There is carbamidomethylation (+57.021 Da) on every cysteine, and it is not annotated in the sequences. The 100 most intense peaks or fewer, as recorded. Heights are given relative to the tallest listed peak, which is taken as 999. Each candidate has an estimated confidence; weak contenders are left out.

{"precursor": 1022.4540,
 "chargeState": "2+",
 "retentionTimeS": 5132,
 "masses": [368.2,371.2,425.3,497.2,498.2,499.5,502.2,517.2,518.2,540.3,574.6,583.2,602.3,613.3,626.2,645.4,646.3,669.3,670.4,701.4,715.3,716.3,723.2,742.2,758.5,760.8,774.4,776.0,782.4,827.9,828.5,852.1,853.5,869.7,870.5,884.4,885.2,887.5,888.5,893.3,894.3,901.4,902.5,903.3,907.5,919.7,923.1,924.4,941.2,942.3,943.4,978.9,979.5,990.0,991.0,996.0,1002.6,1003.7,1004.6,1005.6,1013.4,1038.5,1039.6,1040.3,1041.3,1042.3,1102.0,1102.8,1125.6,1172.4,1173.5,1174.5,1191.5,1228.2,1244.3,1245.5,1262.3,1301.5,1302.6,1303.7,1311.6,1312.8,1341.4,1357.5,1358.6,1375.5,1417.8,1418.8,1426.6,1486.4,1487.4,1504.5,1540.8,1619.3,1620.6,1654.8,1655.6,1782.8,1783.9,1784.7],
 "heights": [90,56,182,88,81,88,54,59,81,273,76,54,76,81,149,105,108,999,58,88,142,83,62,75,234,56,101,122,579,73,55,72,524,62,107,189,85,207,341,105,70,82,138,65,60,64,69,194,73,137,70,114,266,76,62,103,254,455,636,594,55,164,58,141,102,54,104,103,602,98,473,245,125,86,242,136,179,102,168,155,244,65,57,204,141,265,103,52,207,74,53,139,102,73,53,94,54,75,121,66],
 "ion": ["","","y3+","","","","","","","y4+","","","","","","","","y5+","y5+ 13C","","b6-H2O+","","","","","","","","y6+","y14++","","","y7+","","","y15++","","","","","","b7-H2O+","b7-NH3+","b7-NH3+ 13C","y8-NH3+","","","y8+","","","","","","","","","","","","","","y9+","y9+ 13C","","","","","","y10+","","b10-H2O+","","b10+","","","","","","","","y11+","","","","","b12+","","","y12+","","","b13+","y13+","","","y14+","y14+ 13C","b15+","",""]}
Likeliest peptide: EFINNDWSNAAIEDYSR
Probability: 99%
Modified residues: none | Error: -1.7 ppm | Neutral mass: 2042.893 Da | Order not shown by the fragments: E1-F2, S16-R17

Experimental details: The sample comes from Saccharomyces cerevisiae. Recorded for this sample: material: daughter cells; treatment: alpha-factor synchronization; time: one cell cycle after G1 release; fraction: fraction 1. The protein sample was treated with trypsin for digestion. Instrument = LTQ Orbitrap. MS2 resolution: low (0.5 m/z tolerance).